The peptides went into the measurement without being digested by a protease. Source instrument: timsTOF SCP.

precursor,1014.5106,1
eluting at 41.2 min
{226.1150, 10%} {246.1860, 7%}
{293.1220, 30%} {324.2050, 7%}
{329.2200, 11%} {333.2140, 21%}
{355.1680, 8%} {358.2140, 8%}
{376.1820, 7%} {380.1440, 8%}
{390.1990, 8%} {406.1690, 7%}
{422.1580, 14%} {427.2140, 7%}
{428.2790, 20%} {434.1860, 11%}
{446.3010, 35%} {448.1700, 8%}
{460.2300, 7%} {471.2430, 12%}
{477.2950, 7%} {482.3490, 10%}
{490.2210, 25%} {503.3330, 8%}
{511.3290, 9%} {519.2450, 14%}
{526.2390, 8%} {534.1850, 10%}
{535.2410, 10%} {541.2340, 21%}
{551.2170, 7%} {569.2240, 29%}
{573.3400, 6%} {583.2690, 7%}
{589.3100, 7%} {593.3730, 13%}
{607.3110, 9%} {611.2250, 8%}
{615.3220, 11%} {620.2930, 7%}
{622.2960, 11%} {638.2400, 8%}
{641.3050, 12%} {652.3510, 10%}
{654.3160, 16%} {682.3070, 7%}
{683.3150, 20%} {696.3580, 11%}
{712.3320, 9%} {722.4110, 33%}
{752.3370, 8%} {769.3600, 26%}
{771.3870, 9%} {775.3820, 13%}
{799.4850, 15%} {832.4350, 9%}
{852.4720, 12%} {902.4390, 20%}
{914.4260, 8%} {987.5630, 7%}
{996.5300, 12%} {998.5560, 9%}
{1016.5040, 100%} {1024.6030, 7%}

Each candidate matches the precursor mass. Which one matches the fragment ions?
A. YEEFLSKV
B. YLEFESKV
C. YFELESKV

The answer is A.

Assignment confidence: confident
Interpreted peaks: 246.1860 y2, 293.1220 b2, 329.2200 internal LSK, 333.2140 y3, 390.1990 internal EFL, 406.1690 internal EEF, 422.1580 b3, 428.2790 y4-H2O, 446.3010 y4, 519.2450 internal EEFL, 541.2340 a4, 551.2170 b4-H2O, 569.2240 b4, 593.3730 y5, 654.3160 a5, 682.3070 b5, 722.4110 y6, 769.3600 b6, 996.5300 p-H2O